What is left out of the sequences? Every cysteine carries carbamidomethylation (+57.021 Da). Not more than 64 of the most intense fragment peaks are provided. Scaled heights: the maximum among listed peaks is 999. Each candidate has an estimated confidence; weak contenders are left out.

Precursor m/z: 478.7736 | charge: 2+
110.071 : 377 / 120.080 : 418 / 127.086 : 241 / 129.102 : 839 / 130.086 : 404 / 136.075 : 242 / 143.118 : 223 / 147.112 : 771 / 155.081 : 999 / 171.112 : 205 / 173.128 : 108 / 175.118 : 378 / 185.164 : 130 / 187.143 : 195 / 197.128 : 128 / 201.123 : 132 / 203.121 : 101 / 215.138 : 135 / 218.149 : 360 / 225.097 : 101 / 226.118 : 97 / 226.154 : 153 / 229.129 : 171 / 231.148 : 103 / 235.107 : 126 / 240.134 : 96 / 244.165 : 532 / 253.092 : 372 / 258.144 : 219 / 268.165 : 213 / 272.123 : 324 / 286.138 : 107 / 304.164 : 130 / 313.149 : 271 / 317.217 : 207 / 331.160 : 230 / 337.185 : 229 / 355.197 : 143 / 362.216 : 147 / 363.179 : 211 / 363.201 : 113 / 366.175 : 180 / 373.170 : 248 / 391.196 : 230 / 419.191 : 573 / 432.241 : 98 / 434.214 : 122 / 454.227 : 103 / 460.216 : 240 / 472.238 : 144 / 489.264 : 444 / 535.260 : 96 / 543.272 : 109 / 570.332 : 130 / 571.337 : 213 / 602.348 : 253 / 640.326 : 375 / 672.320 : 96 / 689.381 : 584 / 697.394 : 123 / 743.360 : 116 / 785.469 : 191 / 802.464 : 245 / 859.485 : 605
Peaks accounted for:
147.112  y1
218.149  y2
317.217  y3
432.241  y4
489.264  y5
602.348  y6
689.381  y7
802.464  y8
859.485  y9
155.081  b2
268.165  b3
355.197  b4
640.326  b7
129.102  y1-H2O
130.086  y1-NH3
201.123  y2-NH3
472.238  y5-NH3
337.185  b4-H2O
127.086  a2
240.134  int. GLS-H2O
258.144  int. GLS
272.123  int. GDV
286.138  int. IGD
373.170  int. SIGD
Shortlist:
1. PGLSIGDVAK | 70%
2. PGISIGDVAK | 30%
Mass alone cannot separate the I and L versions.

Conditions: The origin of the sample is Homo sapiens. Fragment ions were generated by HCD.